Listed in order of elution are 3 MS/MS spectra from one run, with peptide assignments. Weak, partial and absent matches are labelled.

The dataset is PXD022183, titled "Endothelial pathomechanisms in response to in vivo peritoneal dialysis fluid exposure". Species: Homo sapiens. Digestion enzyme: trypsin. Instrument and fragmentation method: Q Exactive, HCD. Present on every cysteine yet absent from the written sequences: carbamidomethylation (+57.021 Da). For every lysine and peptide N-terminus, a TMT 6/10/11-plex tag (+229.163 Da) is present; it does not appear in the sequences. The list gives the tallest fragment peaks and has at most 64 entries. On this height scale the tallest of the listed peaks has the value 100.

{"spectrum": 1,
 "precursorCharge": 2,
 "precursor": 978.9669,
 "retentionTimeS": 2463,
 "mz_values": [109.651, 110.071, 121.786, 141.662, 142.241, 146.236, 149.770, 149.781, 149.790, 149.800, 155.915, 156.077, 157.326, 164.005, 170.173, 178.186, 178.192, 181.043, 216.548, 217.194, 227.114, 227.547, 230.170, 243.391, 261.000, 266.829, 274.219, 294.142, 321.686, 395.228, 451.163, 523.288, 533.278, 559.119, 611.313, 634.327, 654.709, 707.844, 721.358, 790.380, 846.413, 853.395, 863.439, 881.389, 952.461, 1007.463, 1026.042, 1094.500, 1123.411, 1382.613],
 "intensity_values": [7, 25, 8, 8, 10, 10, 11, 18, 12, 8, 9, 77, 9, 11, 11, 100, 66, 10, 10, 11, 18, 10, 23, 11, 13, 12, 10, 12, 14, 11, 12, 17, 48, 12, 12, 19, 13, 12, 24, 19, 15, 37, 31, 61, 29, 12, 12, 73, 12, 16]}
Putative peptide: STDTSCVNPPTVQNAH
Confidence: fairly high, 85%
Lower-ranked matches: none of these (very low, 15%)
Calculated monoisotopic mass: 1955.9210 Da
Precursor neutral mass: 1955.919 Da
Order not shown by the fragments: S1-D3, V7-N8, P9-N14
Explained peaks:
y1: 156.077
b8: 1094.500
b6: 881.389
b3: 533.278
a6: 853.395
y8: 863.439
H immonium: 110.071
b5: 721.358
tag ion: 230.170
b4: 634.327
y2: 227.114
internal PPTVQ: 523.288
y8-NH3: 846.413
internal PTVQNA: 611.313
internal PPTV: 395.228

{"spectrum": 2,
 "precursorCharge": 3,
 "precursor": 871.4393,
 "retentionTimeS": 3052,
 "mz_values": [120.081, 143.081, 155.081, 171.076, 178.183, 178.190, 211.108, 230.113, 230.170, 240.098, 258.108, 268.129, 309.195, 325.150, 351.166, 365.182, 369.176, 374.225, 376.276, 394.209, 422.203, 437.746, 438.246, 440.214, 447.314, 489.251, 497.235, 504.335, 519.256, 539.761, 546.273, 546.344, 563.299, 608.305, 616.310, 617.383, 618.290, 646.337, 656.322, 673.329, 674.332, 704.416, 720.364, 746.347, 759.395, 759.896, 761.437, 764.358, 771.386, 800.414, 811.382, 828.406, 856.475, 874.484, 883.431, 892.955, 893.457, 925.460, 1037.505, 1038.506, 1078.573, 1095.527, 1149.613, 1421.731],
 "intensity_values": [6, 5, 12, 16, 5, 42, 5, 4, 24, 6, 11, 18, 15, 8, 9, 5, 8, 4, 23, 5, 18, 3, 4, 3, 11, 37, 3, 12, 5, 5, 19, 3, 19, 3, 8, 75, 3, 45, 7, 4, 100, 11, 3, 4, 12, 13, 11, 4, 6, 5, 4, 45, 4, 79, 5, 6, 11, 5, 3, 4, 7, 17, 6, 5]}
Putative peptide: GSDGQPGPP[+15.9949]GPP[+15.9949]GTAGFP[+15.9949]GSP[+15.9949]GAK
Confidence: medium, 70%
Lower-ranked matches: GSDGQPGPP[+15.9949]GP[+15.9949]PGTAGFP[+15.9949]GSP[+15.9949]GAK (very low, 5%); none of these (very low, 25%)
Precursor neutral mass: 2611.296 Da
Explained peaks (best match):
b5: 674.332
y7: 874.484
y4: 617.383
a5: 646.337
b7: 828.406
b3: 489.251
tag ion: 230.170
y1: 376.276
b4: 546.273
internal GPP[+15.9949]: 268.129
internal PGPP[+15.9949]G: 422.203
b10: 1095.527
internal P[+15.9949]G: 171.076
y4++: 309.195
y14++ iso1: 759.896
internal PG: 155.081
y14++: 759.395
y3: 504.335
y2: 447.314
internal P[+15.9949]GS: 258.108
y5: 704.416
y6: 761.437
y17++ iso1: 893.457
internal PP[+15.9949]GT: 369.176
internal GPP[+15.9949]G: 325.150
b5-H2O: 656.322
y9: 1078.573
y17++: 892.955
b6: 771.386
F immonium: 120.081
internal P[+15.9949]GS-H2O: 240.098
y10: 1149.613
internal PGPP[+15.9949]: 365.182
a7: 800.414
internal P[+15.9949]G-CO: 143.081
internal PGPP[+15.9949]GP: 519.256
internal PP[+15.9949]: 211.108
b8: 925.460
b9: 1038.506
internal GTA: 230.113
b2: 374.225
y7-H2O: 856.475
b7-NH3: 811.382
y7++: 437.746
internal PP[+15.9949]GTAG: 497.235
internal PP[+15.9949]GTA: 440.214

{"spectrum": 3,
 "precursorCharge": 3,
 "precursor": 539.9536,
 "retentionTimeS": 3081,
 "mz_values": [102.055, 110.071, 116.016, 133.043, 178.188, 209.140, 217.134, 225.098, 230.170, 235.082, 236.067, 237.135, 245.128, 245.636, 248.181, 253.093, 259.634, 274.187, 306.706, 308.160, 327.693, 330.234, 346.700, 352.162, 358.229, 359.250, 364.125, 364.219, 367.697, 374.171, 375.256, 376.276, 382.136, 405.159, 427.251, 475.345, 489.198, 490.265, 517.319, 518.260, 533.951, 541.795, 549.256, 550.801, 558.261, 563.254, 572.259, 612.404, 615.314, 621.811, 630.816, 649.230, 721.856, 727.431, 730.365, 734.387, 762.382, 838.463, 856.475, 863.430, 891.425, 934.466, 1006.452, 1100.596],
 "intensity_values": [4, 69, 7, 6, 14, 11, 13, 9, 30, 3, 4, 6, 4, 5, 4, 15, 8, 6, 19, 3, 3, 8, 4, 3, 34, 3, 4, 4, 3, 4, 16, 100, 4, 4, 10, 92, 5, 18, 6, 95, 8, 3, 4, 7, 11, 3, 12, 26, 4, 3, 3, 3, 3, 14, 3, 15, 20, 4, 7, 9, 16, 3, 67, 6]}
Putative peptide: QCPFEDHVK
Confidence: high, 99%
Calculated monoisotopic mass: 1616.8387 Da
Precursor neutral mass: 1616.839 Da
Order not shown by the fragments: none
Explained peaks:
y1: 376.276
b2: 518.260
y2: 475.345
H immonium: 110.071
b6: 1006.452
b1: 358.229
tag ion: 230.170
y3: 612.404
b4: 762.382
y3++: 306.706
a2: 490.265
b5: 891.425
internal DH: 253.093
a4: 734.387
y4: 727.431
internal PF-CO: 217.134
b7++: 572.259
internal HV-CO: 209.140
internal DH-CO: 225.098
a5: 863.430
prec-H2O+++: 533.951
a1: 330.234
y5: 856.475
y7++: 550.801
internal HV: 237.135
C(cam) immonium: 133.043
y7: 1100.596
internal PFED: 489.198
y4++: 364.219
internal PF: 245.128
internal EDH-H2O: 364.125
internal PFE: 374.171
internal EDH: 382.136
E immonium: 102.055
b3: 615.314
y5-H2O: 838.463
internal CPF: 405.159
b7-H2O++: 563.254
y8++: 630.816
y8-H2O++: 621.811
y7-H2O++: 541.795
internal DHV: 352.162
y1-NH3: 359.250